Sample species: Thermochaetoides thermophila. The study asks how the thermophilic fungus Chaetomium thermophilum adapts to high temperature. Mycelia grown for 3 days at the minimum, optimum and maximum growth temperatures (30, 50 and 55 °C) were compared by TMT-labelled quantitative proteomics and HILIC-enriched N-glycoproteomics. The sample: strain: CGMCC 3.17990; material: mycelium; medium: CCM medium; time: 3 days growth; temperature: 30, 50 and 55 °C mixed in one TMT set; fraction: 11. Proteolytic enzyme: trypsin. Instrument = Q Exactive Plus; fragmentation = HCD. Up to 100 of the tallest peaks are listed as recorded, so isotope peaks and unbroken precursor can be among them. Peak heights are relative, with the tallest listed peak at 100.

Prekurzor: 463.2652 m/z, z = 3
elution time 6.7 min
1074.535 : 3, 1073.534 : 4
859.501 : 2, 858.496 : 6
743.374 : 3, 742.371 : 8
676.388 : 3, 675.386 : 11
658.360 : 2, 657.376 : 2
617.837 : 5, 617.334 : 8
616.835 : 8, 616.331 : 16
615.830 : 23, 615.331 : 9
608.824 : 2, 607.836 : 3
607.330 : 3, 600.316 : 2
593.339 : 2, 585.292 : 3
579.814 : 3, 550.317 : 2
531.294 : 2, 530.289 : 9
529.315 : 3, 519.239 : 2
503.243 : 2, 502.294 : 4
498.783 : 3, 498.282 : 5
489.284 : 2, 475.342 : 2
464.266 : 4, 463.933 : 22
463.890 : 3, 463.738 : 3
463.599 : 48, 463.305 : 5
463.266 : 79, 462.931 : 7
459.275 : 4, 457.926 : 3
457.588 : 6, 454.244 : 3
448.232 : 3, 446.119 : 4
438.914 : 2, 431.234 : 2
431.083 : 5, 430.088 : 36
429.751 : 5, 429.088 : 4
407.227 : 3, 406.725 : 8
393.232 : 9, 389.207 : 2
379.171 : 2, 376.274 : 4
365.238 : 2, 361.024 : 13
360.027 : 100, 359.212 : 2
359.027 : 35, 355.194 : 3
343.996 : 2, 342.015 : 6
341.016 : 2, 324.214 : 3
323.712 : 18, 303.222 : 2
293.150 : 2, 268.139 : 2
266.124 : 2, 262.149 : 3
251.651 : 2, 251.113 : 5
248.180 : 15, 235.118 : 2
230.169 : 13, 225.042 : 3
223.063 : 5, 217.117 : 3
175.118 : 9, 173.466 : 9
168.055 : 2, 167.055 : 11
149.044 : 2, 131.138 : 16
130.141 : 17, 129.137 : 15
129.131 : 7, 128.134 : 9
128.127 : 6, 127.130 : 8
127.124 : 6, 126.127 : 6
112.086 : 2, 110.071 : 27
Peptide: [TMT6plex]-YHPDK[TMT6plex]NR, 95%
Modified residues: a TMT 6/10/11-plex tag on the N-terminus and a TMT 6/10/11-plex tag on K5
Chemical formula: C56[13C]8H100N16[15N]2O16
Calculated monoisotopic mass: 1386.7774 Da
Matched intensity: 46%
Protein match: Mitochondrial protein import protein mas5-like protein (CTHT_0067190, G0SGQ5)
Protein positions: 33-39
Observed mass: 1386.774 Da
Order not fixed by the main ion series: P3-D4
Annotation: 110.071 (imm H), 112.086 (imm R-NH3), 126.127 (reporter ion), 127.124 (reporter ion), 127.130 (reporter ion), 128.127 (reporter ion), 128.134 (reporter ion), 129.131 (reporter ion), 129.137 (reporter ion), 130.141 (reporter ion), 131.138 (reporter ion), 175.118 (y(1)), 230.169 (cleaved tag), 323.712 (y(3)^2), 324.214 (y(3)^2 M+1), 365.238 (a(1)), 393.232 (b(1)), 429.751 (y(5)^2), 457.588 (p-NH3^3), 457.926 (p-NH3^3 M+1), 463.266 (p^3), 463.599 (p^3 M+1), 463.933 (p^3 M+2), 464.266 (p^3 M+3), 498.282 (y(6)^2), 498.783 (y(6)^2 M+1), 502.294 (a(2)), 530.289 (b(2)), 531.294 (b(2) M+1), 550.317 (b(5)^2), 742.371 (b(4)), 743.374 (b(4) M+1), 858.496 (y(5)), 859.501 (y(5) M+1)